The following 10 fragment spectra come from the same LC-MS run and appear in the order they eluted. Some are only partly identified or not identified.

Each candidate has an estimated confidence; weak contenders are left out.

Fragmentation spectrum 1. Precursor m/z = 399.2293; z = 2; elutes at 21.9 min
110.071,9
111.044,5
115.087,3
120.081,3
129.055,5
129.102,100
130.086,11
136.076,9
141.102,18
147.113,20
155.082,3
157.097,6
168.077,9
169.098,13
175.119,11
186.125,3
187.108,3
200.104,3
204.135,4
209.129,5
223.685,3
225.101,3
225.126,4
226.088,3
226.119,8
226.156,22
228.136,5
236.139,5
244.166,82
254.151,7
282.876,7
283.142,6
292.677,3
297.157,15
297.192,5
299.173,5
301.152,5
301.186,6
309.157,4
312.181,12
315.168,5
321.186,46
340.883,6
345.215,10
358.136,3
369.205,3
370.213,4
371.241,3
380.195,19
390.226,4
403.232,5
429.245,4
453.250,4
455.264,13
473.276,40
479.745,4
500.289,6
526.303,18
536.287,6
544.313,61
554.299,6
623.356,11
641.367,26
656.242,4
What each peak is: y1 147.113, y2 244.166, y3 345.215, y5 473.276, y6 544.313, y7 641.367, y7 2+ 321.186, b1 157.097, b2 254.151, b5 453.250, b6 554.299, y1-NH3 130.086, y5-H2O 455.264, y5-H2O 2+ 228.136, y6-H2O 526.303, y7-H2O 623.356, y7-H2O 2+ 312.181, b2-H2O 236.139, b6-H2O 536.287, a1 129.102, a2 226.156, a3 297.192, parent-H2O 2+ 390.226, PA-CO internal 141.102, PA internal 169.098, AGA internal 200.104, PAG internal 226.119, PAGA internal 297.157, AGAT internal 301.152
Candidate: (fo)-KPAGATPK, highly likely
Mods: formylation on the N-terminus
Molecular formula: C35H60N10O11
Monoisotopic mass: 796.4443 Da
Cleavages seen: 6 of 7
Residues whose order the peaks leave open: G4-A5

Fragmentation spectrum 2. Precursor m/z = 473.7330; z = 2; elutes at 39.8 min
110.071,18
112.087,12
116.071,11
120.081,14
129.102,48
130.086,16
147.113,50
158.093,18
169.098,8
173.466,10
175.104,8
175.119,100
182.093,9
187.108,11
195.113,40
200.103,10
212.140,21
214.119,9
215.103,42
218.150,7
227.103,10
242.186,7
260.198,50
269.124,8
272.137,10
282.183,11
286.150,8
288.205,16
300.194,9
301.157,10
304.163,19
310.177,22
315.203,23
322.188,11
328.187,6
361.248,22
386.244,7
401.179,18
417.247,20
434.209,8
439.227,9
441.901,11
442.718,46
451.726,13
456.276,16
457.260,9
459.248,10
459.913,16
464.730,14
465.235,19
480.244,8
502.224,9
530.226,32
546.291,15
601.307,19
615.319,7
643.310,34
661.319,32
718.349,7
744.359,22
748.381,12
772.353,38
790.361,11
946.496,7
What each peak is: y1 175.119, y2 304.163, y3 417.247, y4 546.291, y5 661.319, b2 286.150, b3 401.179, b4 530.226, b5 643.310, b6 772.353, y1-NH3 158.093, b2-NH3 269.124, a6 744.359, parent-H2O 2+ 464.730, Imm-R-NH3 112.087
Candidate: (fo)-TRDELER, more likely than not or T(fo)RDELER, less likely

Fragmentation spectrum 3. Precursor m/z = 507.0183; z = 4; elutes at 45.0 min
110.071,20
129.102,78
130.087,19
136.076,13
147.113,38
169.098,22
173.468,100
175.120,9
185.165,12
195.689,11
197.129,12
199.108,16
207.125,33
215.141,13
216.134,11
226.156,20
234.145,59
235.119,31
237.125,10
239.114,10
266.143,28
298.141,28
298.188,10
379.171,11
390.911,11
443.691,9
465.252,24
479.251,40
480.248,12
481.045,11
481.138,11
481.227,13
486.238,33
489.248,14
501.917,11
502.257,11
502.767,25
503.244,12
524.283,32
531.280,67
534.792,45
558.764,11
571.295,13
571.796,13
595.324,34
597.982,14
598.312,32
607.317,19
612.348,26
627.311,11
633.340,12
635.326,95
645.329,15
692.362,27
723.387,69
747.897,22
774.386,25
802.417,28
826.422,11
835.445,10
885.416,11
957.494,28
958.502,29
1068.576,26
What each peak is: y1 147.113, y2 234.145, y5 531.280, y5 2+ 266.143, y11 1068.576, y11 2+ 534.792, b2 298.188, b4 524.283, b5 595.324, b6 723.387, b8 957.494, b8 2+ 479.251, b10 2+ 571.295, b12 2+ 635.326, b14 2+ 747.897, b17 3+ 597.982, y1-H2O 129.102, y1-NH3 130.087, y2-H2O 216.134, b7-H2O 802.417, parent-NH3 4+ 502.767, PA internal 169.098, PH-CO internal 207.125, PK internal 226.156, PH internal 235.119, PEA internal 298.141, Imm-H 110.071, b10 2+ M+1 571.796, b8 M+1 958.502
Candidate: (fo)-LRPEAQPHPSAGPKPAESK, highly likely
Mods: formylation on the N-terminus
Molecular formula: C88H141N27O28
Monoisotopic mass: 2024.0439 Da
Cleavages seen: 10 of 18
Residues whose order the peaks leave open: L1-R2, P3-E4, P7-H8, P9-S10, A11-G12, P13-K14, P15-E17

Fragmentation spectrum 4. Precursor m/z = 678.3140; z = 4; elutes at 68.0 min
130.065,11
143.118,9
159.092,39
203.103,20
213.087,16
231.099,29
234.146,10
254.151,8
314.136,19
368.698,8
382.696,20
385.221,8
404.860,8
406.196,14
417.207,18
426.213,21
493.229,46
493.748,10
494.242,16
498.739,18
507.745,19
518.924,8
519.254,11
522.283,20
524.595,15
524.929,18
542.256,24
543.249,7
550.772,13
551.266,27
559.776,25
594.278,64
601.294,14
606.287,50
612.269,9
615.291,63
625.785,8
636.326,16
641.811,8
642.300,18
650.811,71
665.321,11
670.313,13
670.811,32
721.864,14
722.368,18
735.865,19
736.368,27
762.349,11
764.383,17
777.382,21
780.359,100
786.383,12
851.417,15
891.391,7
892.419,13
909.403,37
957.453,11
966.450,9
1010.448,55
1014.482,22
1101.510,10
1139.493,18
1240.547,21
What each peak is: y2 234.146, y4 406.196, y5 493.229, y6 594.278, y7 780.359, y8 909.403, y9 1010.448, y10 1139.493, y11 1240.547, b3 385.221, b4 522.283, b5 636.326, b6 764.383, b6 2+ 382.696, b7 851.417, b7 2+ 426.213, b8 1014.482, b8 2+ 507.745, b9 1101.510, b9 2+ 551.266, b10 2+ 615.291, b11 2+ 650.811, b13 2+ 735.865, b14 2+ 786.383, b14 3+ 524.595, b16 3+ 601.294, y7-H2O 762.349, y8-H2O 891.391, b7-H2O 2+ 417.207, b8-H2O 2+ 498.739, b9-H2O 2+ 542.256, b10-H2O 2+ 606.287, b11-H2O 2+ 641.811, b11-NH3 2+ 642.300, b12-H2O 2+ 670.313, b12-NH3 2+ 670.811, b14-H2O 2+ 777.382, TE-CO internal 203.103, TE-H2O internal 213.087, TE internal 231.099, Imm-W 159.092, b14 3+ M+1 524.929, b13 2+ M+1 736.368
Candidate: RVEHNQSYSQAGITETEWTSGS(fo)SK, more likely than not or RVEHNQSYSQAGITETEWTSGSS(fo)K, less likely

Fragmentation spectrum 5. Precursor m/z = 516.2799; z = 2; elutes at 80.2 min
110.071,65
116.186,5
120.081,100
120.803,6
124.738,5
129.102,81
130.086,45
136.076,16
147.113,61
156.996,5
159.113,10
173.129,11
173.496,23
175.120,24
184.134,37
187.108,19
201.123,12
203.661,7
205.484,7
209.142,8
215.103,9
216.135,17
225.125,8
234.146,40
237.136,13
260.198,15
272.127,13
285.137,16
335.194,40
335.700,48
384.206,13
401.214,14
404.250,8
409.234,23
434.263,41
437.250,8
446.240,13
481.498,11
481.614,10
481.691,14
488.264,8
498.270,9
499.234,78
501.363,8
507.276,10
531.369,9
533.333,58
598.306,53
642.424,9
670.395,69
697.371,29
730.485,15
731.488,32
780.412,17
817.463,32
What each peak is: y1 147.113, y2 234.146, y3 335.194, y4 434.263, y5 533.333, y6 670.395, y6 2+ 335.700, y7 817.463, y7 2+ 409.234, b2 215.103, b4 499.234, b5 598.306, b6 697.371, y1-H2O 129.102, y1-NH3 130.086, y2-H2O 216.135, b7-H2O 780.412, a2 187.108, parent-H2O 2+ 507.276, VT-CO internal 173.129, VT internal 201.123, HV-CO internal 209.142, HV internal 237.136, FH internal 285.137, VFH internal 384.206, HVVT internal 437.250, Imm-H 110.071, Imm-F 120.081
Candidate: (fo)-SVFHVVTSK, more likely than not or S(fo)VFHVVTSK, less likely

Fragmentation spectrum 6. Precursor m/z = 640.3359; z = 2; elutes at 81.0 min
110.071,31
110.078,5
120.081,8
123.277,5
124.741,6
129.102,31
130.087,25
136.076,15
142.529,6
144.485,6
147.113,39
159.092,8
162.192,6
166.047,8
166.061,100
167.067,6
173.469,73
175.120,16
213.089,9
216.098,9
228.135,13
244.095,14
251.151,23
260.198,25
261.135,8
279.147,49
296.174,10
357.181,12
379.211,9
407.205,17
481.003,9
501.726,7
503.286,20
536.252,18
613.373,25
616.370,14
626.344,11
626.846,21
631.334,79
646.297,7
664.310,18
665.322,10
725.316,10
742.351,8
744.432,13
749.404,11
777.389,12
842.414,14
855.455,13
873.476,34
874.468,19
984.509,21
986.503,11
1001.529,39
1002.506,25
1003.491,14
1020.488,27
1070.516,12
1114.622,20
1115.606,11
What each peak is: y1 147.113, y2 260.198, y4 503.286, y5 616.370, y6 744.432, y7 873.476, y8 1001.529, y9 1114.622, b1 166.061, b2 279.147, b3 407.205, b4 536.252, b5 664.310, b6 777.389, b8 1020.488, y1-H2O 129.102, y1-NH3 130.087, y7-H2O 855.455, y8-NH3 984.509, b2-H2O 261.135, b5-H2O 646.297, a2 251.151, a3 379.211, a6 749.404, parent-H2O 2+ 631.334, NE-CO internal 216.098, LN internal 228.135, NE internal 244.095, LNE internal 357.181, Imm-H 110.071, b1 M+1 167.067
Candidate: (fo)-HLQEQLNELK, highly likely
Mods: formylation on the N-terminus
Molecular formula: C55H90N16O19
Monoisotopic mass: 1278.6568 Da
Cleavages seen: 8 of 9
Residues whose order the peaks leave open: N7-E8

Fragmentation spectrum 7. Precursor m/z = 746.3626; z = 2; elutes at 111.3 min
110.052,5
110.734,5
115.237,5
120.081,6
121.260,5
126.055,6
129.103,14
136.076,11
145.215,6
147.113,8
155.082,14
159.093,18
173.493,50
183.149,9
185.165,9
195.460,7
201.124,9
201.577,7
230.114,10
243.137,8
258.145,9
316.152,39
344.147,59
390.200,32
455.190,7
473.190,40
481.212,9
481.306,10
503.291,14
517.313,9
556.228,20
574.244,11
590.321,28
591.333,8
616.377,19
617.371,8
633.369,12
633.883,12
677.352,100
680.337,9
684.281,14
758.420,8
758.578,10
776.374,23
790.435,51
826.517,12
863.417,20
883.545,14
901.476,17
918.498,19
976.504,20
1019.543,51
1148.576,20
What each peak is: y1 147.113, y3 390.200, y4 503.291, y5 590.321, y6 677.352, y7 790.435, y8 918.498, y9 1019.543, y10 1148.576, b3 344.147, b4 473.190, b5 574.244, y1-H2O 129.103, y2-H2O 258.145, y8-NH3 901.476, y12-NH3 2+ 680.337, b5-H2O 556.228, b6-H2O 684.281, a3 316.152, IS internal 201.124, TQ internal 230.114, LE internal 243.137
Candidate: (fo)-SDLETQISSLNEK, highly likely
Mods: formylation on the N-terminus
Molecular formula: C61H102N16O27
Monoisotopic mass: 1490.7100 Da
Cleavages seen: 9 of 12
Residues whose order the peaks leave open: S1-L3, N11-E12

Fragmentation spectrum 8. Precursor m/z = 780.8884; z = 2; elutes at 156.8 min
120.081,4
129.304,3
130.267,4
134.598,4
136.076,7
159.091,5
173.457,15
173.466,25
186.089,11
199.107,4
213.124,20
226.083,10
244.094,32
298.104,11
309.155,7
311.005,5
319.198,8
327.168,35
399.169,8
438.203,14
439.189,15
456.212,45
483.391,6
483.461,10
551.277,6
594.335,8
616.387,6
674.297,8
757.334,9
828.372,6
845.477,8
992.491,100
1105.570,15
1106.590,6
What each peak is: y3 319.198, y5 594.335, y8 992.491, y9 1105.570, b2 213.124, b3 327.168, b4 456.212, b3-H2O 309.155, b4-H2O 438.203, b4-NH3 439.189, b5-H2O 551.277, AN internal 186.089, NE-H2O internal 226.083, NE internal 244.094, PDW internal 399.169, PDWFQ internal 674.297, Imm-F 120.081, Imm-W 159.091
Candidate: (fo)-LANELPDWFQTAK, highly likely
Mods: formylation on the N-terminus
Molecular formula: C72H105N17O22
Monoisotopic mass: 1559.7620 Da
Cleavages seen: 6 of 12
Residues whose order the peaks leave open: L1-A2, P6-W8, F9-Q10, T11-K13

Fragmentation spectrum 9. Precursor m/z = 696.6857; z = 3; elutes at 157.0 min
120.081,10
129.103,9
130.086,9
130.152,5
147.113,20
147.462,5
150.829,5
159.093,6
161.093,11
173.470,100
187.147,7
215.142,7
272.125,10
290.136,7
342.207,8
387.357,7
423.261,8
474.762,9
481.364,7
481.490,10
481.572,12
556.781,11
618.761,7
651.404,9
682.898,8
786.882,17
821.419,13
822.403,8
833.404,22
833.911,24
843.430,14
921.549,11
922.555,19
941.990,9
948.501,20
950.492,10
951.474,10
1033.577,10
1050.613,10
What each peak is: y1 147.113, y3 423.261, y8 948.501, y8 2+ 474.762, y14 2+ 786.882, y15 2+ 843.430, y17 2+ 950.492, b3 290.136, y1-H2O 129.103, y1-NH3 130.086, y17-NH3 2+ 941.990, b3-H2O 272.125, a2 161.093
Candidate: TSTILGDITSIPELADYIK with a calcium ion in place of two protons (+37.947 Da) (unlocalised), about even

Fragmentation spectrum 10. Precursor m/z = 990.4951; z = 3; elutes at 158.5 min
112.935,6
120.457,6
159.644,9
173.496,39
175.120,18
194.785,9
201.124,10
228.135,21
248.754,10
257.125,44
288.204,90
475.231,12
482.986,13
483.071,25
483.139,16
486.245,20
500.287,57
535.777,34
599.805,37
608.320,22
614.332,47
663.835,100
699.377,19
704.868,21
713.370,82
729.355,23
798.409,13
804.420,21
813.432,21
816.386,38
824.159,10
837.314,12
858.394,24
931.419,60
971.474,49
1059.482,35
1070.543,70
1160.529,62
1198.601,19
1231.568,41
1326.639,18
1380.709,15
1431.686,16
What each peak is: y1 175.120, y2 288.204, y4 500.287, y5 614.332, y7 816.386, y8 931.419, y9 1059.482, y10 1160.529, y11 1231.568, y13 1431.686, b6 729.355, b7 858.394, b8 971.474, b8 2+ 486.245, b9 1070.543, b9 2+ 535.777, b10 1198.601, b10 2+ 599.805, b11 2+ 663.835, b12 2+ 713.370, b14 2+ 813.432, b12-NH3 2+ 704.868, b14-H2O 2+ 804.420, LS internal 201.124, VQ internal 228.135, QQ internal 257.125
Candidate: K(cm)PSETQELVQQVLSLATQDSDNPDLR, more likely than not

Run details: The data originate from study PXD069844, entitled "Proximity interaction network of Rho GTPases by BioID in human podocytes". Sampled organism(s): Homo sapiens. BioID proximity labelling in immortalized human podocytes with BirA-tagged RhoA, Rac1 and Cdc42 baits. Baits cover wild-type, nucleotide-free and constitutively active forms to map interactors of each nucleotide state. Experimental condition: material: immortalized podocytes, streptavidin pulldown; treatment: BioID bait Rac1; genotype: wild type. The proteins underwent trypsin digestion. Instrument for these spectra: Orbitrap Fusion.